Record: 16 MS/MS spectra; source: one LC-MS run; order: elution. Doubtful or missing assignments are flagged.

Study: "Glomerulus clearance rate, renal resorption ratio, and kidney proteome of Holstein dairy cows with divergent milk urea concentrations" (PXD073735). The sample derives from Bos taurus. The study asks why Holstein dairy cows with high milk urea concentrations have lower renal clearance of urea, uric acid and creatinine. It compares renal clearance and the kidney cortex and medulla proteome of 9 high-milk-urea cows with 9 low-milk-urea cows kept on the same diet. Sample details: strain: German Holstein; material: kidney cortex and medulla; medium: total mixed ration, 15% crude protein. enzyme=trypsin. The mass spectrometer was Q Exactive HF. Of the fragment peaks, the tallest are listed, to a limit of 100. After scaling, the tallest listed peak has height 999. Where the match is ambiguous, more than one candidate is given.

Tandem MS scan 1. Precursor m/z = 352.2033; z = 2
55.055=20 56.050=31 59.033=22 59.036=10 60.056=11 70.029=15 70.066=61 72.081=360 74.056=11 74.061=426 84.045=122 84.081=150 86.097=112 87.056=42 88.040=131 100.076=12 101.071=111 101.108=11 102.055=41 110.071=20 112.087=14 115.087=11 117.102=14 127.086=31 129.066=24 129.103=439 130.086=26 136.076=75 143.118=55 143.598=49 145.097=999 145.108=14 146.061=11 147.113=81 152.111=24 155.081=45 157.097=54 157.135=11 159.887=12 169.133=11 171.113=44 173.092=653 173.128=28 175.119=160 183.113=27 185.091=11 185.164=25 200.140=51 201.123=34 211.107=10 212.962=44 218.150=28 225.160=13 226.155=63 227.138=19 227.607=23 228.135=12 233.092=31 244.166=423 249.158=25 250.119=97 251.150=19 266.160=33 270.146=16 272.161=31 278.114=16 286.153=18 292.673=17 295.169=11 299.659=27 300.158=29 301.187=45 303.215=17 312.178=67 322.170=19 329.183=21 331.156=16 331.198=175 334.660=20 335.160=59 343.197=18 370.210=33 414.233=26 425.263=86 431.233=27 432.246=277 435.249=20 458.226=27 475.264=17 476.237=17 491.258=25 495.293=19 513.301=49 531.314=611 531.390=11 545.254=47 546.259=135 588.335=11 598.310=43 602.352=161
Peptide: TAVTSPK, 0.99
Modifications: none | Elemental formula: C30H54N8O11 | Calculated monoisotopic mass: 702.3912 Da | Explained intensity: 69% | Order not shown by the fragments: none
Fragment annotation: y1 = 147.113; y2 = 244.166; y3 = 331.198; y4 = 432.246; y5 = 531.314; y5^2 = 266.160; y6 = 602.352; b2 = 173.092; b3 = 272.161; y1-18 = 129.103; y1-17 = 130.086; y2-18 = 226.155; y2-17 = 227.138; y4-18 = 414.233; y5-18 = 513.301; y6-18^2 = 292.673; b2-18 = 155.081; a1 = 74.061; a2 = 145.097; p-18^2 = 343.197; int. AV-28 = 143.118; int. SP-28 = 157.097; int. AV = 171.113; int. VT-28 = 173.128; int. VT-18 = 183.113; int. SP = 185.091; int. VT = 201.123; imm P = 70.066; imm V = 72.081; imm K-17 = 84.081; imm K = 101.108

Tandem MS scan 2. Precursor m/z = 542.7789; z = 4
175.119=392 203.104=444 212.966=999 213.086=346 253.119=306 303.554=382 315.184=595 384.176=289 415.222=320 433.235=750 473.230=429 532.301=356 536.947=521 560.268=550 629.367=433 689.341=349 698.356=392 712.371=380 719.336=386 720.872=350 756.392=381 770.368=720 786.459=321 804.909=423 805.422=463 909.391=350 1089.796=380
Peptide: KGSEASPASRPPETSGPVATNK, 0.90
Modifications: none | Elemental formula: C90H150N28O34 | Calculated monoisotopic mass: 2167.0869 Da | Explained intensity: 55% | Order not shown by the fragments: K1-A5, S9-T14, S15-G16, A19-K22
Fragment annotation: y4 = 433.235; y5 = 532.301; y6 = 629.367; y6^2 = 315.184; y14^2 = 720.872; y15^2 = 756.392; y16^2 = 804.909; y16^3 = 536.947; b5 = 473.230; b6 = 560.268; b14^2 = 698.356; b16^2 = 770.368; y14-17^2 = 712.371; b14-18^2 = 689.341

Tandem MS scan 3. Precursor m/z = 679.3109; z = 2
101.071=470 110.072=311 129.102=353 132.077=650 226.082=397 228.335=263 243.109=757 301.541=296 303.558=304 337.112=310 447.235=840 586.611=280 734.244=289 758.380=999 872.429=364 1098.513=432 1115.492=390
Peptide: NQQDNPDVNWK, 0.90
Modifications: none | Elemental formula: C57H84N18O21 | Calculated monoisotopic mass: 1356.6058 Da | Explained intensity: 59% | Order not shown by the fragments: N1-Q2, Q3-D4, P6-V8, N9-K11
Fragment annotation: y3 = 447.235; y6 = 758.380; y7 = 872.429; y9 = 1115.492; b2 = 243.109; y1-18 = 129.102; b2-17 = 226.082; imm Q = 101.071

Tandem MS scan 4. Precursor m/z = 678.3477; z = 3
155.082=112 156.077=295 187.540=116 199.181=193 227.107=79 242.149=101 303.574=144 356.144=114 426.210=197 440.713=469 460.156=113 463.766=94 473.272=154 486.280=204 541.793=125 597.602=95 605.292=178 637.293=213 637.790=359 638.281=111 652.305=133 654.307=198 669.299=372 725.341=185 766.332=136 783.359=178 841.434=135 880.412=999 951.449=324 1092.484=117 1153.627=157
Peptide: KTDKPAAELQAPEEVAQAH, 0.90
Modifications: none | Elemental formula: C87H141N25O31 | Calculated monoisotopic mass: 2032.0225 Da | Explained intensity: 61% | Order not shown by the fragments: K1-K4, P5-E8, L9-Q10, E13-V15, A16-A18
Fragment annotation: y1 = 156.077; y4 = 426.210; y7 = 783.359; y8 = 880.412; y8^2 = 440.713; y9 = 951.449; b4 = 473.272; b8 = 841.434; b10^2 = 541.793; b11 = 1153.627; y6-17 = 637.293; y7-17 = 766.332; y12-18^2 = 652.305; int. LQ = 242.149; int. PEE = 356.144; int. PEEVAQ = 654.307

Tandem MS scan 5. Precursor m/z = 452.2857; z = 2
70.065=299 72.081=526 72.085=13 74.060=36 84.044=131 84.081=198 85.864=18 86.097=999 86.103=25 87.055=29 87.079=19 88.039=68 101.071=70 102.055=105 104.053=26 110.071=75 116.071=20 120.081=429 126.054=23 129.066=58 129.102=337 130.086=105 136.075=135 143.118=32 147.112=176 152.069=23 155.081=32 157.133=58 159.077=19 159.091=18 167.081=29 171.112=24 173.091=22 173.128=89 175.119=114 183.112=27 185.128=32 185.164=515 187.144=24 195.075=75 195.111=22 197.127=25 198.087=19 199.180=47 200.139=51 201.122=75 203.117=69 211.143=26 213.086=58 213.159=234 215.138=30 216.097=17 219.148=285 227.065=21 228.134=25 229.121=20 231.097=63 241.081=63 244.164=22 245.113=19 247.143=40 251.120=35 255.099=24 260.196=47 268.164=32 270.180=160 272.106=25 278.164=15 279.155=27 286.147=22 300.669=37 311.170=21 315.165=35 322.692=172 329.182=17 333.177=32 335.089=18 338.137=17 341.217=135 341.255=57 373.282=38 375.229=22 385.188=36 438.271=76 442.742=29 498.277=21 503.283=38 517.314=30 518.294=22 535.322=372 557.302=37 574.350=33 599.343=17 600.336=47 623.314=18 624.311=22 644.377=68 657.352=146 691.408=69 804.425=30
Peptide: LVGVPPPPK, 0.99
Modifications: none | Elemental formula: C44H74N10O10 | Calculated monoisotopic mass: 902.5589 Da | Explained intensity: 52% | Order not shown by the fragments: L1-V2
Fragment annotation: y1 = 147.112; y2 = 244.164; y3 = 341.217; y4 = 438.271; y5 = 535.322; y5^2 = 268.164; y7 = 691.408; b2 = 213.159; b3 = 270.180; y1-18 = 129.102; y1-17 = 130.086; y5-17 = 518.294; a2 = 185.164; int. PP = 195.111; int. VP = 197.127; imm P = 70.065; imm V = 72.081; imm K-17 = 84.081; imm L/I = 86.097
Further peaks fit a co-eluting peptide: VFGPGIEGK [z=2] - b2 = 247.143; y3 = 333.177; y5 = 503.283; y6 = 600.336; y7 = 657.352; y8 = 804.425

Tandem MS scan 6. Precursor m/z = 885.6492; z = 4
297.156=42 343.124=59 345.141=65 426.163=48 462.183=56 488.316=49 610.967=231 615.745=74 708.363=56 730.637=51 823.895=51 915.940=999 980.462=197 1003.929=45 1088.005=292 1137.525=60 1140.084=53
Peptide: SDSATGGESSGQTTVSQEPSGC(pam)SNQRPTEDLTVR, 0.60
Fragment annotation: y4 = 488.316; y12^2 = 708.363; y14^2 = 823.895; y16^2 = 915.940; y16^3 = 610.967; y17^2 = 980.462; y19^2 = 1088.005; y20^2 = 1137.525; b5 = 462.183; b4-18 = 343.124; int. SQE = 345.141

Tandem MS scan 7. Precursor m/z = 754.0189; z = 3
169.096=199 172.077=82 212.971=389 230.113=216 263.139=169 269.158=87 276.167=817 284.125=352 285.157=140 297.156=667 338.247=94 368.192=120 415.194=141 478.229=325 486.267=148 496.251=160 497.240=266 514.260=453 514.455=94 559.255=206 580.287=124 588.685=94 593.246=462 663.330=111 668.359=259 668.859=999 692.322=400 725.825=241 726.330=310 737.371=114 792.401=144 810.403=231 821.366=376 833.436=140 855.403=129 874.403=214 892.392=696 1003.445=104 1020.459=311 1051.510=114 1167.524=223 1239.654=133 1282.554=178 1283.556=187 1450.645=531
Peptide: TQQGVPAQPADFQAEVDSDTR, 0.99
Modifications: none | Elemental formula: C94H146N28O37 | Calculated monoisotopic mass: 2259.0404 Da | Explained intensity: 71% | Order not shown by the fragments: T1-Q2, Q3-G4, P6-Q8, P9-A10, S18-D19, T20-R21
Fragment annotation: y2 = 276.167; y4 = 478.229; y5 = 593.246; y6 = 692.322; y7 = 821.366; y8 = 892.392; y9 = 1020.459; y10 = 1167.524; y11 = 1282.554; y13 = 1450.645; y13^2 = 725.825; b2 = 230.113; b4 = 415.194; b5 = 514.260; b8 = 810.403; b5-18 = 496.251; b5-17 = 497.240; b8-18 = 792.401; a5 = 486.267; int. PA = 169.096; int. PAD = 284.125; int. QGV = 285.157; int. PAQ = 297.156; int. AQPA = 368.192; int. PADFQ = 559.255; y13^2 iso1 = 726.330; y11 iso1 = 1283.556

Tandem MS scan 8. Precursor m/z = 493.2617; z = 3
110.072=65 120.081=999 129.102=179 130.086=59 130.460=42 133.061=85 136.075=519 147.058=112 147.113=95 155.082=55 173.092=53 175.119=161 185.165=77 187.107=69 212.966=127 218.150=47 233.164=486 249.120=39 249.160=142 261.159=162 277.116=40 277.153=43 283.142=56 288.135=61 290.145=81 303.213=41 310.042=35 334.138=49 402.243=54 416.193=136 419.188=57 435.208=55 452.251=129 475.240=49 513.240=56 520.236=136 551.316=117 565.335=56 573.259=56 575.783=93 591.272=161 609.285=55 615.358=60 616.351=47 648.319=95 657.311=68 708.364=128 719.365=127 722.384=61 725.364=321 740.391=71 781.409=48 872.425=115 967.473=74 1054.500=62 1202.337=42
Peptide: C(pam)LQPLASETFVAK, 0.99
Modifications: propionamide on C1 | Elemental formula: C66H108N16O20S | Calculated monoisotopic mass: 1476.7647 Da | Explained intensity: 28% | Order not shown by the fragments: C1-L2, P4-A6, S7-E8, T9-V11
Fragment annotation: y1 = 147.113; y2 = 218.150; y5 = 565.335; y7 = 781.409; b2 = 288.135; b3 = 416.193; y1-18 = 129.102; y1-17 = 130.086; a1 = 147.058; imm F = 120.081

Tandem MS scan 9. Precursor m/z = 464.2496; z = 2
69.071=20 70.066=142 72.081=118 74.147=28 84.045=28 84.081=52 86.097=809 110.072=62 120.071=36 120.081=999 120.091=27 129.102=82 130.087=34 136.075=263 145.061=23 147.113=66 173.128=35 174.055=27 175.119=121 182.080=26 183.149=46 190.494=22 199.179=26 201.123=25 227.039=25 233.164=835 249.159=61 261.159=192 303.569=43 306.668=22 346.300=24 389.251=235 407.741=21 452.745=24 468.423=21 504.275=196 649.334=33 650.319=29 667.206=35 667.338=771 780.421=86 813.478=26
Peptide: FLYDTLR, 0.98
Modifications: none | Elemental formula: C44H66N10O12 | Calculated monoisotopic mass: 926.4862 Da | Explained intensity: 78% | Order not shown by the fragments: T5-L6
Fragment annotation: y1 = 175.119; y3 = 389.251; y4 = 504.275; y5 = 667.338; y6 = 780.421; b2 = 261.159; y5-18 = 649.334; a2 = 233.164; imm L/I = 86.097; imm F = 120.081; imm Y = 136.075

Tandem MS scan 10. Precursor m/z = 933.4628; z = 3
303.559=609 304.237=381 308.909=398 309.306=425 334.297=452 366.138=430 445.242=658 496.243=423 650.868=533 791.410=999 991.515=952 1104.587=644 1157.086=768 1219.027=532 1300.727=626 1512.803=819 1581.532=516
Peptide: DNSGLSM(ox)ESIHVPDPVISIAM(ox)KPSNK, 0.60
Fragment annotation: y4 = 445.242; y7 = 791.410; y9 = 991.515; y10 = 1104.587; y12 = 1300.727; y12^2 = 650.868; y14 = 1512.803

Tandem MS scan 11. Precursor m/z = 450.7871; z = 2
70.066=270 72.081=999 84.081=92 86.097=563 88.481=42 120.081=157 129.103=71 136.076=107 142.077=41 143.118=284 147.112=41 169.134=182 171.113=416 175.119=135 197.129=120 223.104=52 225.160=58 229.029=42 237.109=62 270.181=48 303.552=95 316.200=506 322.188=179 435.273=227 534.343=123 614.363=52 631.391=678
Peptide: GLVPVLFR, 0.99
Modifications: none | Elemental formula: C44H73N11O9 | Calculated monoisotopic mass: 899.5593 Da | Explained intensity: 88% | Order not shown by the fragments: G1-L2
Fragment annotation: y1 = 175.119; y2 = 322.188; y3 = 435.273; y4 = 534.343; y5 = 631.391; y5^2 = 316.200; b2 = 171.113; b3 = 270.181; y5-17 = 614.363; a2 = 143.118; int. VP-28 = 169.134; int. VP = 197.129; imm P = 70.066; imm V = 72.081; imm L/I = 86.097; imm F = 120.081

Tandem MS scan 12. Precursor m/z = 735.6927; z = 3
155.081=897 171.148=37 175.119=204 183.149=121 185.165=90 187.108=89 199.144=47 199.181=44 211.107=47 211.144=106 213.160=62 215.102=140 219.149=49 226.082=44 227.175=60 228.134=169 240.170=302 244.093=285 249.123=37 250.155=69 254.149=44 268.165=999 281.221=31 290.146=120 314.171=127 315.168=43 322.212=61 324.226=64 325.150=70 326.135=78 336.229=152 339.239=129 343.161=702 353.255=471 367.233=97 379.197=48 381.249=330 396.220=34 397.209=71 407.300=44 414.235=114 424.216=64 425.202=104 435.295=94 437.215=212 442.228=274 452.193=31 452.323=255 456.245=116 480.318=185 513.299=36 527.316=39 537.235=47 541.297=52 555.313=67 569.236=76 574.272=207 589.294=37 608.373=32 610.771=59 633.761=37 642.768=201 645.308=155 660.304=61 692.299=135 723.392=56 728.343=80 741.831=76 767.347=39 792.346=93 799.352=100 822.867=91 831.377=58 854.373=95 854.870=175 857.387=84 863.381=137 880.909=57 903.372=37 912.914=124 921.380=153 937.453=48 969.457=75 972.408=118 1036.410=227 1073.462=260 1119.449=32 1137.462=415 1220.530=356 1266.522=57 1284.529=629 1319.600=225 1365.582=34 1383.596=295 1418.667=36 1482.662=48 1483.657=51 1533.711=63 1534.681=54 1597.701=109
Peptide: GPLLVQDVVFTDEM(ox)AHFDR, 0.99
Modifications: oxidation on M14 | Elemental formula: C98H149N25O31S | Calculated monoisotopic mass: 2204.0572 Da | Explained intensity: 85% | Order not shown by the fragments: G1-P2
Fragment annotation: y1 = 175.119; y2 = 290.146; y3 = 437.215; y4 = 574.272; y5 = 645.308; y6 = 792.346; y7 = 921.380; y8 = 1036.410; y9 = 1137.462; y9^2 = 569.236; y10 = 1284.529; y10^2 = 642.768; y11 = 1383.596; y11^2 = 692.299; y12 = 1482.662; y12^2 = 741.831; y13 = 1597.701; y13^2 = 799.352; y14^2 = 863.381; y15^2 = 912.914; y16^2 = 969.457; b2 = 155.081; b3 = 268.165; b4 = 381.249; b5 = 480.318; b6 = 608.373; y6-64 = 728.343; y7-64 = 857.387; y7-18 = 903.372; y7-18^2 = 452.193; y9-64 = 1073.462; y9-18 = 1119.449; y9-64^2 = 537.235; y10-64 = 1220.530; y10-18 = 1266.522; y10-64^2 = 610.771; y10-18^2 = 633.761; y11-64 = 1319.600; y11-18 = 1365.582; y11-64^2 = 660.304; y12-64 = 1418.667; y13-64^2 = 767.347; y14-64^2 = 831.377; y14-18^2 = 854.373; y14-17^2 = 854.870; y15-64^2 = 880.909; y16-64^2 = 937.453; b3-18 = 250.155; a3 = 240.170; a4 = 353.255; a5 = 452.323; int. VV-28 = 171.148; int. PL-28 = 183.149; int. LV-28 = 185.165; int. DV-28 = 187.108; int. VV = 199.144; int. LL-28 = 199.181; int. PL = 211.144; int. LV = 213.160; int. DV = 215.102; int. LL = 227.175; int. VQ = 228.134; int. QD = 244.093; int. FT = 249.123; int. DVV = 314.171; int. PLL = 324.226; int. VQD = 343.161; int. VQDV = 442.228; int. LVQD = 456.245; y12 iso1 = 1483.657

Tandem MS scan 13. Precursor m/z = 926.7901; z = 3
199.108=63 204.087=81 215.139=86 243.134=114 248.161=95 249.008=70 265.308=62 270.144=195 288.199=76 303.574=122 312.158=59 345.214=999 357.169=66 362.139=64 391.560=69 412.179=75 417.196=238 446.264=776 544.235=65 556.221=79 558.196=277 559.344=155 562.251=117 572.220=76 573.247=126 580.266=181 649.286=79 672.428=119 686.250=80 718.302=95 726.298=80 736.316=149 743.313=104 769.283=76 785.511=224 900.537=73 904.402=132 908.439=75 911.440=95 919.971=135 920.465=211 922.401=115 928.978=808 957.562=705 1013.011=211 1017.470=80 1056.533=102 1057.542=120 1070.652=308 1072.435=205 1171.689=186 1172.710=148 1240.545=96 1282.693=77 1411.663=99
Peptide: SSLEYSSPAPGGC(pam)GDQTLGDLLLTPTK, 0.99
Modifications: propionamide on C13 | Elemental formula: C119H192N30O44S | Calculated monoisotopic mass: 2777.3429 Da | Explained intensity: 73% | Order not shown by the fragments: S1-E4, P8-A9, P10-Q16, T26-K27
Fragment annotation: y2 = 248.161; y3 = 345.214; y4 = 446.264; y5 = 559.344; y6 = 672.428; y7 = 785.511; y8 = 900.537; y9 = 957.562; y10 = 1070.652; y11 = 1171.689; y18^2 = 928.978; y20^2 = 1013.011; y21^2 = 1056.533; b4 = 417.196; b5 = 580.266; b9 = 922.401; y18-18^2 = 919.971; y18-17^2 = 920.465; b3-18 = 270.144; b5-18 = 562.251; b6-18 = 649.286; b7-18 = 736.316; b9-18 = 904.402; int. TP = 199.108; int. TL = 215.139; int. LE = 243.134; int. PGGC(pam)GD = 558.196

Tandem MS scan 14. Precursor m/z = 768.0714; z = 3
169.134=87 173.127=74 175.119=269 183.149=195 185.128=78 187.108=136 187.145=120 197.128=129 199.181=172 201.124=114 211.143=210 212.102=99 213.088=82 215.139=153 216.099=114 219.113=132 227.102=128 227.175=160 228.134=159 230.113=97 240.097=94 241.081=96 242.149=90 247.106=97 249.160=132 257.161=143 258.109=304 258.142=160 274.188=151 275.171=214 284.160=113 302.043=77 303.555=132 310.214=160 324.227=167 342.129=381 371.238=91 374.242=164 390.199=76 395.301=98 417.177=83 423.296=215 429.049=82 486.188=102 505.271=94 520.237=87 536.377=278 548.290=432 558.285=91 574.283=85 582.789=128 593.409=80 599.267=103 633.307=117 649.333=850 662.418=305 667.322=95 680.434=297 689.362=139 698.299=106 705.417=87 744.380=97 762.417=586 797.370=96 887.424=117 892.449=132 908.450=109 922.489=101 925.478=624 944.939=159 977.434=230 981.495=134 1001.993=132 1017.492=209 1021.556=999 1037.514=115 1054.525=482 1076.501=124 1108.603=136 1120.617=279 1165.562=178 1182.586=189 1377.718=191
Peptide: VPLILGSPEDVQEYLTC(pam)VQK, 0.99
Modifications: propionamide on C17 | Elemental formula: C103H168N24O33S | Calculated monoisotopic mass: 2301.1926 Da | Explained intensity: 67% | Order not shown by the fragments: V1-P2, P8-D10, Q19-K20
Fragment annotation: y2 = 275.171; y3 = 374.242; y4 = 548.290; y5 = 649.333; y6 = 762.417; y7 = 925.478; y8 = 1054.525; y9 = 1182.586; b2 = 197.128; b3 = 310.214; b4 = 423.296; b5 = 536.377; b6 = 593.409; b7 = 680.434; b10 = 1021.556; b11 = 1120.617; b13 = 1377.718; y2-18 = 257.161; y2-17 = 258.142; y7-17 = 908.450; y8-17 = 1037.514; y9-17 = 1165.562; y9-18^2 = 582.789; b7-18 = 662.418; a2 = 169.134; a4 = 395.301; int. PL-28 = 183.149; int. LT-28 = 187.145; int. LI-28 = 199.181; int. PL = 211.143; int. LT = 215.139; int. PE = 227.102; int. LI = 227.175; int. VQ = 228.134; int. QE-28 = 230.113; int. QE-18 = 240.097; int. QE = 258.109; int. PLI = 324.227; int. PED = 342.129; int. VQEY = 520.237; int. PEDVQE = 698.299

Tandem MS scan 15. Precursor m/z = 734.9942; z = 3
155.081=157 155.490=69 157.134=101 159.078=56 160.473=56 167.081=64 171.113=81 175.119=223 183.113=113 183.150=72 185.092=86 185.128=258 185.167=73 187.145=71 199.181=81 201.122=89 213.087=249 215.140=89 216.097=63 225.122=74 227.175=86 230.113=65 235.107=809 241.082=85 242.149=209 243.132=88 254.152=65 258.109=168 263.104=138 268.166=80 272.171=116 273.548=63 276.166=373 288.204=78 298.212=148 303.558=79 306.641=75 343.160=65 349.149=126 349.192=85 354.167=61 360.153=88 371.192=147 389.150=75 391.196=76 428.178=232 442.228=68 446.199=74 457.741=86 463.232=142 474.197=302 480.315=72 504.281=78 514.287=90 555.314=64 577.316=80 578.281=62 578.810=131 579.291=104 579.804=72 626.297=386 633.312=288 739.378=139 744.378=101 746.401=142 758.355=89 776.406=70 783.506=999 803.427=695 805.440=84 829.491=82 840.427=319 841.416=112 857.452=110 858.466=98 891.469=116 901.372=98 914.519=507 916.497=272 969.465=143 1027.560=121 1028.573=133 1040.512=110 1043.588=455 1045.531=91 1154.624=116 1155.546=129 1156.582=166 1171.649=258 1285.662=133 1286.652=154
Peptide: DFPDFNPSQDAETLYNAMK, 0.99
Modifications: none | Elemental formula: C97H139N23O34S | Calculated monoisotopic mass: 2201.9575 Da | Explained intensity: 19% | Order not shown by the fragments: D1-F2, D4-Q9, A17-K19
Fragment annotation: y3 = 349.192; y4 = 463.232; y5 = 626.297; y6 = 739.378; y7 = 840.427; y8 = 969.465; y9 = 1040.512; y10 = 1155.546; y10^2 = 578.281; b2 = 263.104; b3 = 360.153; y4-17 = 446.199; a2 = 235.107
Further peaks fit a co-eluting peptide: RPFTQNLGLEELGIELDTR [z=3] - y1 = 175.119; y2 = 276.166; y3 = 391.196; y4 = 504.281; b6 = 744.378; y6 = 746.401; y7 = 803.427; b11 = 1285.662

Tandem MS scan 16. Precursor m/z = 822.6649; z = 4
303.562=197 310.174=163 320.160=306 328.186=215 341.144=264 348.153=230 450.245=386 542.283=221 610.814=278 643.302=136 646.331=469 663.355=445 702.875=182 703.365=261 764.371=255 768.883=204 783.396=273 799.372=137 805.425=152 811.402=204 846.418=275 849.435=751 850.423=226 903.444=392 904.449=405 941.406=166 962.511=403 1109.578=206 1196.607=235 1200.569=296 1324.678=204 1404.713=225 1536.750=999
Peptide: (ac)-AAYPYRPGPGAGPAAGAALPDQSFLWNVFQR, 0.90
Modifications: acetylation on the N-terminus | Elemental formula: C153H219N41O41 | Calculated monoisotopic mass: 3286.6312 Da | Explained intensity: 60% | Order not shown by the fragments: A1-Y3, P4-R6, P7-G12, P13-L19, P20-D21, N27-V28, F29-R31
Fragment annotation: y3 = 450.245; y5 = 663.355; y6 = 849.435; y7 = 962.511; y8 = 1109.578; y9 = 1196.607; y10 = 1324.678; y12 = 1536.750; y12^2 = 768.883; b3 = 348.153; b6 = 764.371; b12 = 1200.569; y5-17 = 646.331; b18-17^2 = 811.402; a3 = 320.160; int. PDQ = 341.144